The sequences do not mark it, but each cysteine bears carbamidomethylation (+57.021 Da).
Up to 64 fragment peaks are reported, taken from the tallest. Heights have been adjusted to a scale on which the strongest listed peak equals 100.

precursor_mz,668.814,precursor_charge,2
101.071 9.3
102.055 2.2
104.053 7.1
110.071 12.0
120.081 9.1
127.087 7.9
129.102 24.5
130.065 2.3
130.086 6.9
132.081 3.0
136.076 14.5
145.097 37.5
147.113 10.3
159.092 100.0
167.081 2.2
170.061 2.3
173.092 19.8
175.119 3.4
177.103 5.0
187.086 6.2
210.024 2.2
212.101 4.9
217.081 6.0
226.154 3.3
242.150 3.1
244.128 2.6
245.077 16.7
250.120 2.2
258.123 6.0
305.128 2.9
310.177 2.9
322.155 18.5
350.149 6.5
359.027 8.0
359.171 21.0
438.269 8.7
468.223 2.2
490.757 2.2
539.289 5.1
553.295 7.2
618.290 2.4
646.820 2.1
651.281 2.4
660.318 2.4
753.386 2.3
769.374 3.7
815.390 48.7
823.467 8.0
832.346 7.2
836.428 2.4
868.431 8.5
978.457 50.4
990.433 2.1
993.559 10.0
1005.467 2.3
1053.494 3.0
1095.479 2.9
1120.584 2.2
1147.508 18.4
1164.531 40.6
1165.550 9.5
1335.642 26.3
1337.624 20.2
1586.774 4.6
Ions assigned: 159.092 = imm. W; 978.457 = y7; 815.390 = y6; 1164.531 = y8; 145.097 = a2; 129.102 = y1-H2O; 359.171 = b3; 173.092 = b2; 322.155 = int WY-CO; 1147.508 = y8-NH3; 136.076 = imm. Y; 147.113 = y1; 120.081 = imm. F; 438.269 = y3; 553.295 = y4; 130.086 = y1-NH3; 350.149 = int WY; 258.123 = int AW; 310.177 = y2; 244.128 = int DK; 618.290 = y9++; 651.281 = b5-H2O
Suggested sequence: TAWYFDDKYK
Est. probability: 99%
Mods: none
Elemental formula: C65H85N13O18
Calculated monoisotopic mass: 1335.6136 Da
Bonds covered: 8 of 9
Neutral mass: 1335.613 Da
Stretches of unproven order: F5-D6

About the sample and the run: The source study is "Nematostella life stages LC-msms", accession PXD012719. The sample under study is from Nematostella vectensis. The study compares proteomes, especially toxin abundances, across life stages of the sea anemone Nematostella vectensis. Unfertilized eggs (4 replicates) were re-run separately from other stages to avoid carry-over of abundant adult toxins, and one adult female sample was re-run for comparability with the earlier dataset. Digest: trypsin. These spectra were measured on Q Exactive. The software merged each recognised isotope cluster into one peak at charge 1.